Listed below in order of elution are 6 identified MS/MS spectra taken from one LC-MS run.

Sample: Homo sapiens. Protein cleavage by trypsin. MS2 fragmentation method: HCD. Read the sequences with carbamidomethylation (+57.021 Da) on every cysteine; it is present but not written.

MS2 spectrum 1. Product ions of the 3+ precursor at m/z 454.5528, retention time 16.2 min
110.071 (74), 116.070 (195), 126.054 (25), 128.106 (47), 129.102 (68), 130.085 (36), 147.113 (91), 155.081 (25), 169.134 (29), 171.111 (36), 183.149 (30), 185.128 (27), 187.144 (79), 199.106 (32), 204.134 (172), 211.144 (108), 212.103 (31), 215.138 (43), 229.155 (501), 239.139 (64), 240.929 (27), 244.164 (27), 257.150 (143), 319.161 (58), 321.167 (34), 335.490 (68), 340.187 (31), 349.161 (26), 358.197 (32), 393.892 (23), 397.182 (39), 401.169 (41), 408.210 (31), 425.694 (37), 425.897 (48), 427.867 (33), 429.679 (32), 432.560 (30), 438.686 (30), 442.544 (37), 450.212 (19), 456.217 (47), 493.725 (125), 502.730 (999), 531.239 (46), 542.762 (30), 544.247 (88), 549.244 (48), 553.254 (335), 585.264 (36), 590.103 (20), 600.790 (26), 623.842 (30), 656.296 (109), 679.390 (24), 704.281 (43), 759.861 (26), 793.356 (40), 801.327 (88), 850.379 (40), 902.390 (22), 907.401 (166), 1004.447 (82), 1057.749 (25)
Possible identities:
1) [+42.0106]-TLTPGGHAEHDGK, probability 99%
PTMs: acetylation on the N-terminus
Molecular formula: C57H88N18O21
Calculated mass: 1360.6371 Da
Precursor mass error: -0.4 ppm
Intensity explained: 80%
Identified fragments: [(110.071, "imm. H"), (116.070, "a_1"), (129.102, "y_1-H2O"), (130.085, "y_1-NH3"), (147.113, "y_1"), (155.081, "internal PG"), (171.111, "internal TP-CO"), (187.144, "internal LT-CO"), (199.106, "internal TP"), (204.134, "y_2"), (212.103, "internal PGG"), (215.138, "internal LT"), (229.155, "a_2"), (239.139, "b_2-H2O"), (257.150, "b_2"), (319.161, "y_3"), (335.490, "y_10+++"), (340.187, "b_3-H2O"), (349.161, "internal PGGH"), (358.197, "b_3"), (397.182, "y_7++"), (425.694, "y_8++"), (456.217, "y_4"), (493.725, "y_10-H2O++"), (502.730, "y_10++"), (544.247, "y_11-H2O++"), (549.244, "internal PGGHAE"), (553.254, "y_11++"), (585.264, "y_5"), (600.790, "y_12-H2O++"), (656.296, "y_6"), (793.356, "y_7"), (850.379, "y_8"), (907.401, "y_9"), (1004.447, "y_10")]

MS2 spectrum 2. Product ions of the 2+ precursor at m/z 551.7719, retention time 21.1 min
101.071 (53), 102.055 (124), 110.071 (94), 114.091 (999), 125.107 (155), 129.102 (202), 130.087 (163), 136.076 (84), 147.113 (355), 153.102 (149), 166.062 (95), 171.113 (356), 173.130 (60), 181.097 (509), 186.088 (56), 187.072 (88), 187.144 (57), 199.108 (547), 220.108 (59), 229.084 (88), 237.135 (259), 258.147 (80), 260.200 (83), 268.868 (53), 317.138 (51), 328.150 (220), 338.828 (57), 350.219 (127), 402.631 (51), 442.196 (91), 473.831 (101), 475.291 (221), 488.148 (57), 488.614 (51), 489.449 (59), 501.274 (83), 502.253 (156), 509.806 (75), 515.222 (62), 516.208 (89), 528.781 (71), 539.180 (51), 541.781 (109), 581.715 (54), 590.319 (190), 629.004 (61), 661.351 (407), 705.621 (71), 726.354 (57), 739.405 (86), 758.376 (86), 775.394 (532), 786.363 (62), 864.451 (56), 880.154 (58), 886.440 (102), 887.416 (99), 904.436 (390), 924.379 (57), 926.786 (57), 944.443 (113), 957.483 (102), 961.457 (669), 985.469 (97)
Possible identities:
1) [+42.0106]-VGENADSQIK, probability 99%
PTMs: acetylation on the N-terminus
Molecular formula: C45H75N13O19
Calculated mass: 1101.5302 Da
Precursor mass error: -0.9 ppm
Intensity explained: 64%
Identified fragments: [(101.071, "imm. Q"), (102.055, "imm. E"), (114.091, "a_1"), (129.102, "y_1-H2O"), (130.087, "y_1-NH3"), (147.113, "y_1"), (171.113, "a_2"), (181.097, "b_2-H2O"), (186.088, "internal NA"), (187.072, "internal GE"), (199.108, "b_2"), (260.200, "y_2"), (328.150, "b_3"), (442.196, "b_4"), (475.291, "y_4"), (590.319, "y_5"), (661.351, "y_6"), (775.394, "y_7"), (887.416, "y_8-NH3"), (904.436, "y_8"), (961.457, "y_9")]

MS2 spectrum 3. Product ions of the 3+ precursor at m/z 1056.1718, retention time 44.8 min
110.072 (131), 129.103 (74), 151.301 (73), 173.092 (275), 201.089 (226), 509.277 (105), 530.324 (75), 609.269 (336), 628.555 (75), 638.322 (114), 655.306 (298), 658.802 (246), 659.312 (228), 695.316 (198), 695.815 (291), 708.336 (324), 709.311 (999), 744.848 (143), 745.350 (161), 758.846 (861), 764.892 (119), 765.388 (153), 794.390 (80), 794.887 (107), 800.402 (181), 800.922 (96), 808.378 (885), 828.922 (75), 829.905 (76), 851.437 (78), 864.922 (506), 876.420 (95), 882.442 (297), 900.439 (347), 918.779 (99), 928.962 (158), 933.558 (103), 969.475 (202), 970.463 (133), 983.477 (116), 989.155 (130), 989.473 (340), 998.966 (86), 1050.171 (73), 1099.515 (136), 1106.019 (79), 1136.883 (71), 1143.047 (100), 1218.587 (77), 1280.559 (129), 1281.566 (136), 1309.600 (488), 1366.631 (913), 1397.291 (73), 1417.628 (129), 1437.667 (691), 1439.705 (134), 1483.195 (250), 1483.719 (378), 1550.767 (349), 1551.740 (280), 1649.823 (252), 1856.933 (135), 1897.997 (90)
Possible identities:
1) AEPDESNARYFHVVIAGPQDSPFEGGTFK selected as M+1, probability 90%
PTMs: none
Molecular formula: C142H205N37O46
Calculated mass: 3164.4839 Da
Intensity explained: 61%
Identified fragments: [(110.072, "imm. H"), (129.103, "y_1-H2O"), (173.092, "a_2"), (201.089, "b_2"), (509.277, "y_5"), (638.322, "y_6"), (655.306, "y_12++"), (709.311, "b_12++"), (758.846, "b_13++"), (808.378, "b_14++"), (864.922, "b_15++"), (882.442, "y_8"), (900.439, "b_16++"), (928.962, "b_17++"), (969.475, "y_9"), (1050.171, "parent-NH3+++"), (1280.559, "b_11"), (1281.566, "b_11 isotope"), (1309.600, "y_12"), (1366.631, "y_13"), (1417.628, "b_12"), (1437.667, "y_14"), (1483.195, "y_27++"), (1550.767, "y_15"), (1649.823, "y_16")]

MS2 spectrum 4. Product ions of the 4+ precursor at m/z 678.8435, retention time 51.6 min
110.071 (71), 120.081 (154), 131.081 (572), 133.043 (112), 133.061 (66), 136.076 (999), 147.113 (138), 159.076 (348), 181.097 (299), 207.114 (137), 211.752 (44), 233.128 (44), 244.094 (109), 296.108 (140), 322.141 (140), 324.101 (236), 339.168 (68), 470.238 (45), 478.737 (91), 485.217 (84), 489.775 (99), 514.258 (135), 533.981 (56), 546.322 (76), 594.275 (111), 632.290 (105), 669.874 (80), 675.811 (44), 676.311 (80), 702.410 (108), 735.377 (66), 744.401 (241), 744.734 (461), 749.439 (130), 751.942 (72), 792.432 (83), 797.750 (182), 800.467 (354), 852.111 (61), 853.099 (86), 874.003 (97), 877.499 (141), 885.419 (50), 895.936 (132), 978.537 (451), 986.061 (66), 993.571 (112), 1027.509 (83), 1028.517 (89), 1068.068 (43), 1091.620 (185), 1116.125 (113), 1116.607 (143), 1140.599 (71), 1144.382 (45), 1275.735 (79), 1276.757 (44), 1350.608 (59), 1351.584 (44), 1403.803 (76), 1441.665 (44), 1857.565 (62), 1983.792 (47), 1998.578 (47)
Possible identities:
1) SAYCPYSHFPVGAALLTQEGRIFK, probability 99%
PTMs: only the fixed ones
Molecular formula: C125H186N32O34S
Calculated mass: 2711.3530 Da
Precursor mass error: -3.0 ppm
Intensity explained: 68%
Identified fragments: [(110.071, "imm. H"), (120.081, "imm. F"), (131.081, "a_2"), (133.043, "imm. C(cam)"), (136.076, "imm. Y"), (147.113, "y_1"), (159.076, "b_2"), (296.108, "internal YC-CO"), (322.141, "b_3"), (324.101, "internal YC"), (485.217, "internal PYSH"), (489.775, "y_8++"), (533.981, "y_15+++"), (546.322, "y_9++"), (632.290, "internal PYSHF"), (702.410, "y_13++"), (744.401, "y_20+++"), (744.734, "y_20+++ isotope"), (749.439, "y_6"), (751.942, "y_14++"), (797.750, "y_21+++"), (800.467, "y_15++"), (852.111, "y_22+++"), (874.003, "y_16++"), (877.499, "y_7"), (978.537, "y_8"), (986.061, "y_18++"), (1091.620, "y_9"), (1275.735, "y_11"), (1403.803, "y_13")]

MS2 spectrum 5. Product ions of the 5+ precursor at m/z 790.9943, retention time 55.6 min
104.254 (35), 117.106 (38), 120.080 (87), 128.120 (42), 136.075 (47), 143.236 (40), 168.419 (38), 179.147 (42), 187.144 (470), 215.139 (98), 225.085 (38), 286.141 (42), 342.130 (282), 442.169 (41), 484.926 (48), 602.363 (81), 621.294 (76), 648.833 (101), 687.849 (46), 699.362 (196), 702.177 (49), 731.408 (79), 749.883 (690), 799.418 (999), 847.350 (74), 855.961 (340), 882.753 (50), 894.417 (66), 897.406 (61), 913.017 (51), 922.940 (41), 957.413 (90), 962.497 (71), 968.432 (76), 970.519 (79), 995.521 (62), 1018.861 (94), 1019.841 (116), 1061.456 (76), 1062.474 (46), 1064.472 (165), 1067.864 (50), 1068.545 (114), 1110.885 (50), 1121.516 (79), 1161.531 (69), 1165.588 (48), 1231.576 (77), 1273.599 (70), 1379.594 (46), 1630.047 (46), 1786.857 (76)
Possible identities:
1) TLGDAYEFAVDVRDFSPEDIIVTTSNNHIEVRAEK, probability 90%
PTMs: none
Molecular formula: C173H268N46O60
Calculated mass: 3949.9334 Da
Precursor mass error: +0.4 ppm
Intensity explained: 69%
Identified fragments: [(120.080, "imm. F"), (136.075, "imm. Y"), (187.144, "a_2"), (215.139, "b_2"), (286.141, "internal LGD"), (342.130, "internal PED"), (602.363, "y_5"), (621.294, "b_6"), (648.833, "y_11++"), (699.362, "y_12++"), (731.408, "y_6"), (749.883, "y_13++"), (799.418, "y_14++"), (855.961, "y_15++"), (897.406, "b_8"), (968.432, "b_9"), (1018.861, "y_27+++"), (1064.472, "b_19++"), (1067.864, "y_28+++"), (1110.885, "y_29+++"), (1786.857, "b_16")]

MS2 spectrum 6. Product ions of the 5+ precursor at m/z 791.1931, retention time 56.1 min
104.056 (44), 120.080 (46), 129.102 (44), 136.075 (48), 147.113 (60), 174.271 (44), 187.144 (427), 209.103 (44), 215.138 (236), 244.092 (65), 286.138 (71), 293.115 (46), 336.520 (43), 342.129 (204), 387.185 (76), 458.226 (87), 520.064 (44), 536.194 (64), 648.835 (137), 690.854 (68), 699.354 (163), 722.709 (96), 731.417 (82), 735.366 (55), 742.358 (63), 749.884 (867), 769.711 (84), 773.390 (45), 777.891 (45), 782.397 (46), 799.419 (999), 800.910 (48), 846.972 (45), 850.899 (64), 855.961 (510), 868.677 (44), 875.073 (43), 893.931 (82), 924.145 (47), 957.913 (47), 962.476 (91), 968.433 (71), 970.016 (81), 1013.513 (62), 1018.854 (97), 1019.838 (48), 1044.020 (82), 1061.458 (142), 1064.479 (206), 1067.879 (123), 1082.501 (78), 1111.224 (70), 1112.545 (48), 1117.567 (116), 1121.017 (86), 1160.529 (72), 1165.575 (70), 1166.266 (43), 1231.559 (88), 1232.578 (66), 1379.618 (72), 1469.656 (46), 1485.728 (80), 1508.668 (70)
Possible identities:
1) TLGDAYEFAVDVRDFSPEDIIVTTSNNHIEVRAEK selected as M+1, probability 90%
PTMs: none
Molecular formula: C173H268N46O60
Calculated mass: 3949.9334 Da
Intensity explained: 71%
Identified fragments: [(120.080, "imm. F"), (129.102, "y_1-H2O"), (136.075, "imm. Y"), (147.113, "y_1"), (187.144, "a_2"), (215.138, "b_2"), (244.092, "internal GDA"), (286.138, "internal LGD"), (293.115, "internal YE"), (342.129, "internal PED"), (387.185, "b_4"), (458.226, "b_5"), (648.835, "y_11++"), (690.854, "y_12-NH3++"), (699.354, "y_12++"), (731.417, "y_6"), (749.884, "y_13++"), (799.419, "y_14++"), (846.972, "y_15-H2O++"), (855.961, "y_15++"), (893.931, "b_16++"), (968.433, "b_9"), (970.016, "y_17++"), (1018.854, "y_27+++"), (1064.479, "b_19++"), (1067.879, "y_28+++"), (1117.567, "y_20-H2O++"), (1121.017, "b_20++"), (1485.728, "b_27++")]